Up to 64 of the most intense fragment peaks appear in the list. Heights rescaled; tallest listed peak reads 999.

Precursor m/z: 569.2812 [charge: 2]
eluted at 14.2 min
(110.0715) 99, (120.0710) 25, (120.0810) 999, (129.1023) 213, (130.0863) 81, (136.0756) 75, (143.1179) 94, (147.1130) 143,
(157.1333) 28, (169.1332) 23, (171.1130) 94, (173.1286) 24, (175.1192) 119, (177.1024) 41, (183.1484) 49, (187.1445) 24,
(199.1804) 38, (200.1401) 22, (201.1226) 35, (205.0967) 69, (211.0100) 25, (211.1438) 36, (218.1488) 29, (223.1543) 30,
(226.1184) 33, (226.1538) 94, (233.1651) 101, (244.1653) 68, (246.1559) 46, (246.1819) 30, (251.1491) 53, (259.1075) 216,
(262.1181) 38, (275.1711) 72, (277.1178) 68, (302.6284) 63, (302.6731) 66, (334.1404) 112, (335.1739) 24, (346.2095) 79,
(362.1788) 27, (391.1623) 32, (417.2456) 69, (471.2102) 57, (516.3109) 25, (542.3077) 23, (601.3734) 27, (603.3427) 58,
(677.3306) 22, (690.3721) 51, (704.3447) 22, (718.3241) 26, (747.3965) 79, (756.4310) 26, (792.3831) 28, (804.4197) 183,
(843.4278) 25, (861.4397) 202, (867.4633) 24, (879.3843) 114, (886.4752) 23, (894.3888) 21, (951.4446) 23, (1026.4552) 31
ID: (+42.01)-SFGGGSSVAAGAK (prob. 99%)
Monoisotopic mass: 1136.5462 Da | Bond coverage: 11 of 12 | Protein match: Phospholipase/carboxylesterase/thioesterase domain-containing protein (LOC100844158, I1HCI4) | Protein's organism: Brachypodium distachyon | Measured neutral mass: 1136.548 Da | Residues whose order the peaks leave open: S1-F2
Annotated peaks:
imm F 120.0810
y1-H2O 129.1023
y1-NH3 130.0863
internal-VA-CO 143.1179
y1 147.1130
internal-VA 171.1130
internal-FG-CO 177.1024
y2-H2O 200.1401
y2-NH3 201.1226
internal-FG 205.0967
y2 218.1488
b2-H2O 259.1075
internal-FGG 262.1181
y3 275.1711
b2 277.1178
b3 334.1404
y4 346.2095
b4 391.1623
y5 417.2456
y6 516.3109
y7 603.3427
y8 690.3721
y9 747.3965
y10 804.4197
y11-H2O 843.4278
y11 861.4397

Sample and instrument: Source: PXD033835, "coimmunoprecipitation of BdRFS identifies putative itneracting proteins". Species: Brachypodium distachyon. Recorded for this sample: material: leaf; health: healthy; extract: co-immunoprecipitation eluate, in-gel trypsin digest. Protease for the digest: trypsin. Instrument: Q Exactive HF; fragmentation: HCD.